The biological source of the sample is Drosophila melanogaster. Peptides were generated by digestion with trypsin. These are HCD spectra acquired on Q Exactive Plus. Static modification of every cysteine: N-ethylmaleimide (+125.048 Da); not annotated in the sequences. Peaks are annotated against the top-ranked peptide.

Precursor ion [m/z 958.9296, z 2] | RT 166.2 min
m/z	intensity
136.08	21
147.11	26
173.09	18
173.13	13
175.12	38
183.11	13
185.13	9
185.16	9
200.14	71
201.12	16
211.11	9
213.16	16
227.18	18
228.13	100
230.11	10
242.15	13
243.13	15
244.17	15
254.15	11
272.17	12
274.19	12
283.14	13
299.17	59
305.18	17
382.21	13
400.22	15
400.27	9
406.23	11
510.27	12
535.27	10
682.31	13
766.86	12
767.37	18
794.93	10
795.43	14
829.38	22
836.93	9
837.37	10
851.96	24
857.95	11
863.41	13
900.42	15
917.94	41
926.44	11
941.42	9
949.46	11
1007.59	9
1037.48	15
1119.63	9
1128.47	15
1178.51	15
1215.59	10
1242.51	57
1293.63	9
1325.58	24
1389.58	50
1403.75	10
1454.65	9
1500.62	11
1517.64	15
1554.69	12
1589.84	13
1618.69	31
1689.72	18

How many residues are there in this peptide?
Residues: 16.

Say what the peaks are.
y1 at 147.11, y3 at 305.18, y4 at 406.23, y5 at 535.27, y6 at 682.31, y7 at 829.38, y8 at 900.42, y9 at 1128.47, y10 at 1242.51, y11 at 1389.58, y12 at 1517.64, y13 at 1618.69, y14 at 1689.72, b2 at 228.13, b3 at 299.17, b4 at 400.22, y2-NH3 at 201.12, y10-CH4SO at 1178.51, y11-CH4SO at 1325.58, y12-NH3 at 1500.62, y13-CH4SO at 1554.69, b2-NH3 at 211.11, b4-H2O at 382.21, b5-H2O at 510.27, a2 at 200.14, int AT at 173.09, int LA at 185.13, int TQ at 230.11

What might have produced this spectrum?
NLATQFNCAFM[+15.9949]ETSAK
Reliability: 0.99

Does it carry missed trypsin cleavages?
Count: 0.

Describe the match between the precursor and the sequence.
Error in ppm: +0.1 (calculated m/z 958.9295).

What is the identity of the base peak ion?
m/z 228.13 is assigned as b2, that is, the first 2 residues (NL), charge 1+.

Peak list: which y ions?
y1, y3, y4, y5, y6, y7, y8, y9, y10, y11, y12, y13 and y14.